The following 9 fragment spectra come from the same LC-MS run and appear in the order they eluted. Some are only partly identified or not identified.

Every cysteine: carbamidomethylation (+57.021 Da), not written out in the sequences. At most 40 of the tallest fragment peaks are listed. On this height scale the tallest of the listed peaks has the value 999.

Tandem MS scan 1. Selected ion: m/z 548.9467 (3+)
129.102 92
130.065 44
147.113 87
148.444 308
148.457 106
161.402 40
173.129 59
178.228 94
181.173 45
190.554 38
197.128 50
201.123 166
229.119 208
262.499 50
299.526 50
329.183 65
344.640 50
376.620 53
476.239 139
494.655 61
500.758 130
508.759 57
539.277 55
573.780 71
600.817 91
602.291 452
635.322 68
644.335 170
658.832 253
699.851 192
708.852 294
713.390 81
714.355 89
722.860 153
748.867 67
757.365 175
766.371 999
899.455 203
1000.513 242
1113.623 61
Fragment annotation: 147.113 = y1 +K, 713.390 = y6, 899.455 = y8 +GE, 1000.513 = y9 +T, 500.758 = y9++, 600.817 = y11++ +SL, 644.335 = y12++ +S, 708.852 = y13++ +E, 766.371 = y14++ +D, 229.119 = b2 +ID, 129.102 = y1-H2O, 635.322 = y12-H2O++, 699.851 = y13-H2O++, 757.365 = y14-H2O++, 201.123 = a2
Best hit: IDESSLTGESDHVKK (fairly high)
Calculated monoisotopic mass: 1643.8002 Da

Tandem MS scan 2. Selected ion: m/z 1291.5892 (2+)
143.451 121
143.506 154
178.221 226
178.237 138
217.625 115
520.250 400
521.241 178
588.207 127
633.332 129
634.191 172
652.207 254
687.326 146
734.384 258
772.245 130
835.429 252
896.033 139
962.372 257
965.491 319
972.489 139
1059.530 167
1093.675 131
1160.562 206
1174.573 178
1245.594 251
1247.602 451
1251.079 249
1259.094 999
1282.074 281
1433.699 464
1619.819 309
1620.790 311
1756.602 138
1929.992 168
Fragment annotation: no ion series assigned
Best hit: no confident match

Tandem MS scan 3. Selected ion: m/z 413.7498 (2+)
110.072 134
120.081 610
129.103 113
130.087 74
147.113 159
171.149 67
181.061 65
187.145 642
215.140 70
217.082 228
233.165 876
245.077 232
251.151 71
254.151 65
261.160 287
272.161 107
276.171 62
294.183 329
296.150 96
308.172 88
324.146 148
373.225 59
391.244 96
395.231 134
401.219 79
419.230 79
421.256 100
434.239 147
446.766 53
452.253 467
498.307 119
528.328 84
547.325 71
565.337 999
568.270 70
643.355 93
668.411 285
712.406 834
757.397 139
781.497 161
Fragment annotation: no ion series assigned
Best hit: none found

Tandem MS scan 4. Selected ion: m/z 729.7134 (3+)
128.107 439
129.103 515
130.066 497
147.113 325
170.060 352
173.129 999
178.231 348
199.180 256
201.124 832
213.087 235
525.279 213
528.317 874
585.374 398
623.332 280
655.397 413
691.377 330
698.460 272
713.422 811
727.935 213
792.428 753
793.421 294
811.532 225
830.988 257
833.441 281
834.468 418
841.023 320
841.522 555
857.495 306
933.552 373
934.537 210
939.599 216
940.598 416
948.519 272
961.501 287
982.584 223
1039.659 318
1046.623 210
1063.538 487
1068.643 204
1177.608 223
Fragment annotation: 147.113 = y1 +K, 528.317 = y5, 691.377 = y6 +Y, 792.428 = y7 +T, 948.519 = y9 +GV, 1063.538 = y10 +D, 129.103 = y1-H2O
Best hit: AFITNFSMVIDGVTYPGNIK (fairly high)
Calculated monoisotopic mass: 2186.1082 Da

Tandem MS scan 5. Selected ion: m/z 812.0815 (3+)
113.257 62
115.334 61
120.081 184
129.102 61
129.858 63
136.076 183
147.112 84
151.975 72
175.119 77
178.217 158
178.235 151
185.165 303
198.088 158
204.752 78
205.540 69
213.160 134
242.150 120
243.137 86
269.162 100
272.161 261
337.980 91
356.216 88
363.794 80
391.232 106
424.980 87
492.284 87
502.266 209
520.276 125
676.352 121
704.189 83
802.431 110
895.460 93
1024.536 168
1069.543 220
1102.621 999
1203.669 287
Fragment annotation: no ion series assigned
Best hit: unidentified

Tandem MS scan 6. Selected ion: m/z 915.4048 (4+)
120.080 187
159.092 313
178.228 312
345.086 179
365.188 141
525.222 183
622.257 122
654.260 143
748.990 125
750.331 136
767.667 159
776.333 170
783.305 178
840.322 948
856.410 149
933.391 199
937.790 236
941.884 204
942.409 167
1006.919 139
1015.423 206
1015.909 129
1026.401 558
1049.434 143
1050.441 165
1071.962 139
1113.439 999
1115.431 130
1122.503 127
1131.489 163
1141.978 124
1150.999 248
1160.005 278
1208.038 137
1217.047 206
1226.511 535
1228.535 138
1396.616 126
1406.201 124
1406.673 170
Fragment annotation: 365.188 = y3 +AM[Oxidation]K, 525.222 = y4 +C, 654.260 = y5 +E, 783.305 = y6 +E, 840.322 = y7 +G, 1026.401 = y8 +W, 1113.439 = y9 +S, 1226.511 = y10 +I, 1396.616 = y12 +GI, 1131.489 = b22++, 1160.005 = b23++ +G, 1049.434 = y9-CH4SO, 345.086 = b3-H2O, 941.884 = b19-H2O++, 1015.423 = b20-H2O++, 1015.909 = b20-NH3++, 1071.962 = b21-H2O++, 1150.999 = b23-H2O++, 1208.038 = b24-NH3++, 120.080 = F immonium, 159.092 = W immonium, 1050.441 = y9-CH4SO 13C
Best hit: DSCQGDSGGPHVTEVEGTSFLTGIISWGEECAM[Oxidation]K as its M+1 isotope (fairly high)
Calculated monoisotopic mass: 3656.5705 Da

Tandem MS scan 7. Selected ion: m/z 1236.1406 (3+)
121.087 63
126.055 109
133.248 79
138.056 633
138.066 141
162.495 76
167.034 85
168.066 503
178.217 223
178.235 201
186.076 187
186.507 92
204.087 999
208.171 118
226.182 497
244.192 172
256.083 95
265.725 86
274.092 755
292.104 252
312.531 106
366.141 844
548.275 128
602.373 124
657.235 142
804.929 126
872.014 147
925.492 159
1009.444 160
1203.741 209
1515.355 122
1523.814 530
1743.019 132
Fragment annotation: no ion series assigned
Best hit: no confident match

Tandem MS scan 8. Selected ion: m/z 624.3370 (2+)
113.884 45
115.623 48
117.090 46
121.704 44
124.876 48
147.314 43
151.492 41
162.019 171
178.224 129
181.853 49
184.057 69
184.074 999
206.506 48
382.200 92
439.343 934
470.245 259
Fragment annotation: no ion series assigned
Best hit: unknown

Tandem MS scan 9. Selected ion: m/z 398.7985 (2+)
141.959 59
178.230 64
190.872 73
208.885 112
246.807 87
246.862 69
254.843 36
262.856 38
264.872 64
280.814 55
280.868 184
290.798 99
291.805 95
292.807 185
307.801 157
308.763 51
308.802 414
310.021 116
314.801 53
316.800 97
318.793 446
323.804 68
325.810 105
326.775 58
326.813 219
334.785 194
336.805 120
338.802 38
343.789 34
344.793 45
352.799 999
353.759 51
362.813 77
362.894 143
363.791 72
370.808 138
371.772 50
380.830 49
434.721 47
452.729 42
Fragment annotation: no ion series assigned
Best hit: unknown

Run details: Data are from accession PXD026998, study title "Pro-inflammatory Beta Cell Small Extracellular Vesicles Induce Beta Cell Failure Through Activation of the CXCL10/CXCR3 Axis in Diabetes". Sample source (organism): Mus musculus. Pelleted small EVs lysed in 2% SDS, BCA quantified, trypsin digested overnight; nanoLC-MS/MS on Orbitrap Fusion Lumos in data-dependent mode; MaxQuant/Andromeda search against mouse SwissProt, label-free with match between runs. Sample details: strain: MIN6; material: small extracellular vesicles from beta cells. Digest: trypsin. Fragmentation was carried out by HCD, with Orbitrap Fusion Lumos as the instrument.